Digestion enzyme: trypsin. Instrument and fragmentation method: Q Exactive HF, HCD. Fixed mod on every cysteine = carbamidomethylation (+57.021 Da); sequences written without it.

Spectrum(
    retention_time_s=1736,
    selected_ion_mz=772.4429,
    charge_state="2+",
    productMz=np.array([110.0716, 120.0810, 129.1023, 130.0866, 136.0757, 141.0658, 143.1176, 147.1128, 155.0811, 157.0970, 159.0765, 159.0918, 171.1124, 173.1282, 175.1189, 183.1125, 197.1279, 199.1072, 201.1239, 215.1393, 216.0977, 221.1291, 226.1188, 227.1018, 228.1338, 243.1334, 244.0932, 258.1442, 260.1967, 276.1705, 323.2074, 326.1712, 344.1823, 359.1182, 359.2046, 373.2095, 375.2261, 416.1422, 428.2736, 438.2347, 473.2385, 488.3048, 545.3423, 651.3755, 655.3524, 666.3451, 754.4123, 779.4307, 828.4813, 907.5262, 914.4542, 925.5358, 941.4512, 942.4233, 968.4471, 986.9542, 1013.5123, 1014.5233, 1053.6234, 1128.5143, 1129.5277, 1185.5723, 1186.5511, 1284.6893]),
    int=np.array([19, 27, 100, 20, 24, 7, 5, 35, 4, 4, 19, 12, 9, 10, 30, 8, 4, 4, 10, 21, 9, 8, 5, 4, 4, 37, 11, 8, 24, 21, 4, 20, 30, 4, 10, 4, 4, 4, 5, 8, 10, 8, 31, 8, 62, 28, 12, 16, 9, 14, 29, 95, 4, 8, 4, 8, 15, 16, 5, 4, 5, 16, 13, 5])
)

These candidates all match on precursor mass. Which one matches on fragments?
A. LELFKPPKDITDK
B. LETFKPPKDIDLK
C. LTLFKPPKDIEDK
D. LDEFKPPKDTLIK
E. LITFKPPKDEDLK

B, which is LETFKPPKDIDLK.

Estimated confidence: firm, 99%
Fragment annotation: immonium F = 120.0810; y1-H2O = 129.1023; y1-NH3 = 130.0866; y1 = 147.1128; a2 = 215.1393; b2 = 243.1334; y2 = 260.1967; int KPP = 323.2074; b3-H2O = 326.1712; b3 = 344.1823; y3 = 375.2261; int PPKD = 438.2347; b4-H2O = 473.2385; y4 = 488.3048; y11++ = 651.3755; int PPKDID = 666.3451; y7 = 828.4813; y8-H2O = 907.5262; y8 = 925.5358; y9 = 1053.6234; b11 = 1284.6893